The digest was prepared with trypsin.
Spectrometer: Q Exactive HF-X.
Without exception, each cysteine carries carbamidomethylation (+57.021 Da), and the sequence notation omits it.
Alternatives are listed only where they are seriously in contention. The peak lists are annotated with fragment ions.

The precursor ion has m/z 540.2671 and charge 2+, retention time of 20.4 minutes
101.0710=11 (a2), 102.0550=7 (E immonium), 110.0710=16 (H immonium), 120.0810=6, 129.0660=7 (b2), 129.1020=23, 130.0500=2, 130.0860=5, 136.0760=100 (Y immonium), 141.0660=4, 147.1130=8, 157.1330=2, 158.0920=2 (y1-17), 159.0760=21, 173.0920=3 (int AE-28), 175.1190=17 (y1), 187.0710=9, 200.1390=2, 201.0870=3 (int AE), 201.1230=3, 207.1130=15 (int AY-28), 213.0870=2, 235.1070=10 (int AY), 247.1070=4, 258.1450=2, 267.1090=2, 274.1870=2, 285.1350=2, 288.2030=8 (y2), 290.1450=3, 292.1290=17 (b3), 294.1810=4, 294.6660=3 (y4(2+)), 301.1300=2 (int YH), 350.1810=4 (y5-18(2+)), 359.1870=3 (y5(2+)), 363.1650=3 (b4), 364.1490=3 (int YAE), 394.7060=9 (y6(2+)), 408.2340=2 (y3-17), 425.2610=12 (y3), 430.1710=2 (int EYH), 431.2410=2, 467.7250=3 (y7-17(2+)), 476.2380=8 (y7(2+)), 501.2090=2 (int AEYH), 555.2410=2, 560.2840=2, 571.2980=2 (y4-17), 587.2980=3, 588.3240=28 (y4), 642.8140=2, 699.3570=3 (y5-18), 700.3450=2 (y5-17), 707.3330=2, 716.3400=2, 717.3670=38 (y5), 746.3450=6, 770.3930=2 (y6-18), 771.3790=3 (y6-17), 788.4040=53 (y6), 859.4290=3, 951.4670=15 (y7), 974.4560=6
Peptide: GAYAEYHLR
ID confidence: secure
Modified residues: none
Formula: C49H70N14O14
Calculated monoisotopic mass: 1078.5196 Da
Precursor error: +0.1 ppm
Share of listed intensity explained: 76%
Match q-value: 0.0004
Residues the ladder does not order: G1-A2